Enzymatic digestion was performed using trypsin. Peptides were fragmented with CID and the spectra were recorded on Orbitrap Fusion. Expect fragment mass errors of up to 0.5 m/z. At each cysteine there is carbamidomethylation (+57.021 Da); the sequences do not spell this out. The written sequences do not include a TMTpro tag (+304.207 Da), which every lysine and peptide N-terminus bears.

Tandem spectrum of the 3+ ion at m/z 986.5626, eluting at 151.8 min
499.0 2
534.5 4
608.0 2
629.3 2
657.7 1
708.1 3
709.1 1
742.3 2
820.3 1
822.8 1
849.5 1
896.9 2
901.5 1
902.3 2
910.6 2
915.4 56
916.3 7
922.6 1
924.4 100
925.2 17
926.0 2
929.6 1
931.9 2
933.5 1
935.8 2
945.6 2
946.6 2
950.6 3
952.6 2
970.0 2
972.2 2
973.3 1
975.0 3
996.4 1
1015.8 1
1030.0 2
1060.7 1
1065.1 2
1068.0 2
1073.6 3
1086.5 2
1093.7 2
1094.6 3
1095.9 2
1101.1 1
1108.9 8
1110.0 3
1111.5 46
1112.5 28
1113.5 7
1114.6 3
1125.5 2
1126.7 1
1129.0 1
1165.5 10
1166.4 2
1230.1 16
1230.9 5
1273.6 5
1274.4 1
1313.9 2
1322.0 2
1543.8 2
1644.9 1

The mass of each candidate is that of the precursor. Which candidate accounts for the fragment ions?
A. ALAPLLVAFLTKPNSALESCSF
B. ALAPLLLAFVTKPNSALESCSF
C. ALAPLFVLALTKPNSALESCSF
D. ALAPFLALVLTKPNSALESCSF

Answer: B

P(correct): 99%
Annotated peaks: y5 629.3 | y6 742.3 | y10 1111.5 | b11++ 708.1 | b12++ 924.4 | b16++ 1108.9 | b17++ 1165.5 | b18++ 1230.1 | b19++ 1273.6 | b12-H2O++ 915.4 | y10 M+1 1112.5